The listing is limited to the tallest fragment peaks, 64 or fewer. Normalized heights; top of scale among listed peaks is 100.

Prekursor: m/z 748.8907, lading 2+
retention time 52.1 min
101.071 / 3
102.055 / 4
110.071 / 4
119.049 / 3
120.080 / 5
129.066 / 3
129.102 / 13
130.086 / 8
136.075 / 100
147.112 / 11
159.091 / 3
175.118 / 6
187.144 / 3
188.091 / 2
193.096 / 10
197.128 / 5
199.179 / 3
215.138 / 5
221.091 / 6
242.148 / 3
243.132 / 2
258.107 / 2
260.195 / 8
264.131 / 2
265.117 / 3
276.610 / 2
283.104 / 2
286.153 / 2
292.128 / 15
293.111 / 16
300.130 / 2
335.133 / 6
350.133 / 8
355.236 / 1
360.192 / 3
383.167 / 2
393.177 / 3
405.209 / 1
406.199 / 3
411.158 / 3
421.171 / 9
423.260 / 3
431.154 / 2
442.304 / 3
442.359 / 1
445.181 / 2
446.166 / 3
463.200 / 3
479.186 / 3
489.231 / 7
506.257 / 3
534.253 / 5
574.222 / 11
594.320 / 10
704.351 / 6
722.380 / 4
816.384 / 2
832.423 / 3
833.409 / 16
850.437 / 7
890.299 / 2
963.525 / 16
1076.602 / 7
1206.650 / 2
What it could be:
* AGYELIQQGNYIK [99%]
Mods: none; Calculated mass: 1495.7671 Da; Error: -0.2 ppm; Intensity explained: 75%; Source protein: Uncharacterized protein (HMPREF9195_00637, A0AA87NS27); Protein positions: 275-287; Precursor neutral mass: 1495.767 Da
Annotation: y1 at 147.11, y2 at 260.20, y3 at 423.26, y5 at 594.32, y6 at 722.38, y7 at 850.44, y8 at 963.53, y9 at 1076.60, b2 at 129.07, b3 at 292.13, b4 at 421.17, b5 at 534.25, y1-H2O at 129.10, y1-NH3 at 130.09, y7-NH3 at 833.41, a2 at 101.07, a3 at 264.13, a4 at 393.18, a5 at 506.26, int. GY-CO at 193.10, int. EL-CO at 215.14, int. GY at 221.09, int. IQ at 242.15, int. EL at 243.13, int. YE-CO at 265.12, int. YE at 293.11, int. QGN at 300.13, int. GNY at 335.13, int. GYE at 350.13, immonium E at 102.06, immonium Y at 136.08

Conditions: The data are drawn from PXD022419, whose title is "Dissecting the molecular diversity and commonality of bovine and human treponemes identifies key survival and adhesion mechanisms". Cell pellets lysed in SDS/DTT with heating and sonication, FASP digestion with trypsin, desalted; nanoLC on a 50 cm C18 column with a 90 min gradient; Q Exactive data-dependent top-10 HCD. Proteins were cut into peptides with trypsin. Instrument: Q Exactive.